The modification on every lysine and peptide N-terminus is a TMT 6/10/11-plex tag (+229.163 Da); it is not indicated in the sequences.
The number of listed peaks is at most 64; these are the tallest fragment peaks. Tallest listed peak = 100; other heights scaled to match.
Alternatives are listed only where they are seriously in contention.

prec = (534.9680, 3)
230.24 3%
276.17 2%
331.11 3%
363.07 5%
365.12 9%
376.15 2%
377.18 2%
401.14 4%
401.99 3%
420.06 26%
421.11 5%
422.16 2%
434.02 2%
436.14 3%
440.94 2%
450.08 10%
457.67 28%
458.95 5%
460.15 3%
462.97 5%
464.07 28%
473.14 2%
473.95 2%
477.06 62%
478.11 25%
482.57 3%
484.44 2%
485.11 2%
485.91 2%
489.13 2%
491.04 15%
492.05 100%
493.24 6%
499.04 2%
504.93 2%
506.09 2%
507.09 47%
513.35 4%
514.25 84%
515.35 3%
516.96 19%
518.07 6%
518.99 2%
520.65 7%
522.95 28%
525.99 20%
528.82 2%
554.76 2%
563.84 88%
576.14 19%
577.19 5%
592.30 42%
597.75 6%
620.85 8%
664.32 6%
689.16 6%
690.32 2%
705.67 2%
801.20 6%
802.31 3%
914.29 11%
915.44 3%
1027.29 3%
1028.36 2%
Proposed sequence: DIDEIVLVGGSTR (95%)
Calculated monoisotopic mass: 1601.8827 Da
Error: -0.4 ppm
Explained intensity: 58%
Protein match: Endoplasmic reticulum chaperone BiP (HSPA5, P11021)
Position in protein: 355-367
Taxon: Homo sapiens
Neutral mass: 1601.882 Da
Ion assignments:
363.07 y3
420.06 y4
477.06 y5
576.14 y6
689.16 y7
914.29 b6
457.67 b6++
1027.29 b7
514.25 b7++
563.84 b8++
592.30 b9++
664.32 b11++
507.09 y10-H2O++ or y10-NH3++
421.11 y4 isotope
478.11 y5 isotope
577.19 y6 isotope
690.32 y7 isotope
915.44 b6 isotope
1028.36 b7 isotope

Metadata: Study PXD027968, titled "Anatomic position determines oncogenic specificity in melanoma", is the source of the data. Sample: Homo sapiens. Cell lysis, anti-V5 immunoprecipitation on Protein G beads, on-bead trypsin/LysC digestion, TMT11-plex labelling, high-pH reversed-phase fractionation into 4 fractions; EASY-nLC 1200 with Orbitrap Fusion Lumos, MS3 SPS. Conditions of this sample: strain: WM3918; material: melanoma cells; genotype: CRKL overexpression; extract: anti-V5 immunoprecipitation; multiplexed groups: V5-tagged CRKL bait (6 replicates) and untagged CRKL control (5 replicates). Protein cleavage by trypsin. Instrument and fragmentation method: Orbitrap Fusion Lumos, CID. Fragments were measured at unit resolution, so match them within 0.5 m/z.